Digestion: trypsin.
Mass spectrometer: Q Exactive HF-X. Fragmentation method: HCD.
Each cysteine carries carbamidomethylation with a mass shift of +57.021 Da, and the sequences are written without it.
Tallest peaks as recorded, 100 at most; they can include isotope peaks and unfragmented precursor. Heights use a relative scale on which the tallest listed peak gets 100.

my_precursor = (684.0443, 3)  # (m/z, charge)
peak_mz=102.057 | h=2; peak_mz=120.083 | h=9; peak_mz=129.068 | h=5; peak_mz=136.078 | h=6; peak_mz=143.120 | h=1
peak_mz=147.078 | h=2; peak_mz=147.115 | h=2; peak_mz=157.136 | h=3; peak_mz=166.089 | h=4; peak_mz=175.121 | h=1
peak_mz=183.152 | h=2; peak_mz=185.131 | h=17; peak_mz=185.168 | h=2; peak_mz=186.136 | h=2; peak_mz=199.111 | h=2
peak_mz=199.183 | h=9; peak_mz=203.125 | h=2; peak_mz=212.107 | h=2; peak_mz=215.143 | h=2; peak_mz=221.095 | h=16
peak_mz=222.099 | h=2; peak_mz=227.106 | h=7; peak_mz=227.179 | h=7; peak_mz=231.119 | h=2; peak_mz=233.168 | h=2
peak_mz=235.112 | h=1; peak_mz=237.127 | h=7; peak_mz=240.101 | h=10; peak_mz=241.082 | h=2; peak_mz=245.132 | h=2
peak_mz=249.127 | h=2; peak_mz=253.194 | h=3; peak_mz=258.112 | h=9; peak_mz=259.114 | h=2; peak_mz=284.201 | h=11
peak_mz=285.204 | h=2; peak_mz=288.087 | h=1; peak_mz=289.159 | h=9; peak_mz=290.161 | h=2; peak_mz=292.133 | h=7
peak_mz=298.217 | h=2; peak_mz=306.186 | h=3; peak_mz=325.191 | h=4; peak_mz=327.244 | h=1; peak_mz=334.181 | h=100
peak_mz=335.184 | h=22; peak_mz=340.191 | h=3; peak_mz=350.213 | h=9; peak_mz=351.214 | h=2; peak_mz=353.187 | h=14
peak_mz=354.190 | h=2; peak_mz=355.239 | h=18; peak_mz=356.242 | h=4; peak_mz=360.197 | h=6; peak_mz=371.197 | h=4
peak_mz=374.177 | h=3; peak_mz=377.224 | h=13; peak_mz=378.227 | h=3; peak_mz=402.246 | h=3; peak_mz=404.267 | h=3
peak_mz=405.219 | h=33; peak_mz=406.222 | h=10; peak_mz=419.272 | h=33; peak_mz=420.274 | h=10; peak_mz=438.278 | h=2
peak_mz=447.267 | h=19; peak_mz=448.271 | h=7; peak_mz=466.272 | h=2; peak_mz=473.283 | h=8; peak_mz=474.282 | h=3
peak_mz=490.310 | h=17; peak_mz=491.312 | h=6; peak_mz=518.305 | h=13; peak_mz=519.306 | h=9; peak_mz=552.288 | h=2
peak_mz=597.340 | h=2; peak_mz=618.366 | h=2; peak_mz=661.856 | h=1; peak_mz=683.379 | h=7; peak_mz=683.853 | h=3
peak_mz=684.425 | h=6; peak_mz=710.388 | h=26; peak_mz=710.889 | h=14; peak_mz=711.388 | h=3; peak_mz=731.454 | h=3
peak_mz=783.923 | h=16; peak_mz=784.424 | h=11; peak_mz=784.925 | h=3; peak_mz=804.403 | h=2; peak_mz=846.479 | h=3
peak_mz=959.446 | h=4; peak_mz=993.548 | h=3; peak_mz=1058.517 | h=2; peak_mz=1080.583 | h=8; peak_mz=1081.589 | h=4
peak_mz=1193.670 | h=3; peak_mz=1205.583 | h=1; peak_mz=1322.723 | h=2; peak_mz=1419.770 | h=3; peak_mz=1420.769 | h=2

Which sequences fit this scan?
EQLIFPEISFDLVDKTR - firm, 99%

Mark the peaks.
y1 at 175.121, y3 at 404.267, y5 at 618.366, y6 at 731.454, y7 at 846.479, y8 at 993.548, y9 at 1080.583, y10 at 1193.670, y10^2+ at 597.340, y11 at 1322.723, y11^2+ at 661.856, y12 at 1419.770, y12^2+ at 710.388, y13^2+ at 783.923, b2 at 258.112, b3 at 371.197, b2-H2O at 240.101, b3-H2O at 353.187, b4-H2O at 466.272, a1 at 102.057, int PEI at 340.191, int QLI at 355.239, int FPE at 374.177, imm F at 120.083, b2 13C at 259.114, b3-H2O 13C at 354.190, int QLI 13C at 356.242, y12^2+ 13C at 710.889, y12^2+ 13C2 at 711.388, y13^2+ 13C at 784.424, y13^2+ 13C2 at 784.925, y9 13C at 1081.589, y12 13C at 1420.769